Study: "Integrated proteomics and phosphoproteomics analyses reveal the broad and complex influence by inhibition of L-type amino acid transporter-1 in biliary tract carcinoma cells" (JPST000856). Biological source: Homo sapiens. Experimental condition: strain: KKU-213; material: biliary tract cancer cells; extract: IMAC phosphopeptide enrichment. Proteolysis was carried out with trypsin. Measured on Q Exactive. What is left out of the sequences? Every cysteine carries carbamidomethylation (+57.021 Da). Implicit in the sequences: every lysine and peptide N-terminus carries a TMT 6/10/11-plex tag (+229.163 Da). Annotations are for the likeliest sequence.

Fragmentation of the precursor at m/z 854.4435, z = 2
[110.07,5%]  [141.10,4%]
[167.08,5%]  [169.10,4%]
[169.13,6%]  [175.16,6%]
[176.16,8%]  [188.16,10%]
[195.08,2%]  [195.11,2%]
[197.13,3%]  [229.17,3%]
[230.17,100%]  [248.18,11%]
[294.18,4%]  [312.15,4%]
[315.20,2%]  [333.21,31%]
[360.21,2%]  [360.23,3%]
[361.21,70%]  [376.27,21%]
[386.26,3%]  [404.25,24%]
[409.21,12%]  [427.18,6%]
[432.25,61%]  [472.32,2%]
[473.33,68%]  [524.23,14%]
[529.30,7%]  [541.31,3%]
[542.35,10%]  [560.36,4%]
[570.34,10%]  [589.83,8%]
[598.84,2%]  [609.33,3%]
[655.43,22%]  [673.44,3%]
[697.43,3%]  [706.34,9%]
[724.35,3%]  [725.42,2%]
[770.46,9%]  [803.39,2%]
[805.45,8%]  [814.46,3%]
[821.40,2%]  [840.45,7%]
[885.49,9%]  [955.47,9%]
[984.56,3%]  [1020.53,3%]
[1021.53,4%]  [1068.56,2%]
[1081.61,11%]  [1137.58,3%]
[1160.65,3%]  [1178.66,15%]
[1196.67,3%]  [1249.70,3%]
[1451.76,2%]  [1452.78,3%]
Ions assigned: {"y1 +K": 376.27, "y2 +P": 473.33, "b1 +M": 361.21, "b2 +A": 432.25, "b3 +P": 529.30, "b5 +PV": 725.42, "b6 +D": 840.45, "b7 +D": 955.47, "b8 +L": 1068.56, "y3-H3PO4": 542.35, "y4-H3PO4": 655.43, "y5-H3PO4": 770.46, "y6-H3PO4": 885.49, "y7-H3PO4": 984.56, "y8-H3PO4": 1081.61, "y8-H3PO4++": 541.31, "y9-H3PO4": 1178.66, "y9-H3PO4++": 589.83, "y10-H3PO4": 1249.70, "b9-H3PO4": 1137.58, "a1": 333.21, "a2": 404.25, "a5": 697.43, "precursor-H3PO4++": 805.45, "internal AP-CO": 141.10, "internal AP": 169.10, "internal PV-CO": 169.13, "internal PP": 195.11, "internal PV": 197.13, "internal PPV": 294.18, "internal PVD": 312.15, "internal PPVD": 409.21, "internal PVDD": 427.18, "internal PPVDD": 524.23, "intact tag": 230.17}
Top hit: MAPPVDDLS(+79.97)PK - 99%
PTMs: phosphorylation on S9
Theoretical neutral mass: 1706.8720 Da
Error: +0.3 ppm
Cleavages seen: 9 of 10
Protein match: PHD finger protein 3 (PHF3, Q92576)
Position in protein: 1125-1135
Species: Homo sapiens
Neutral mass: 1706.872 Da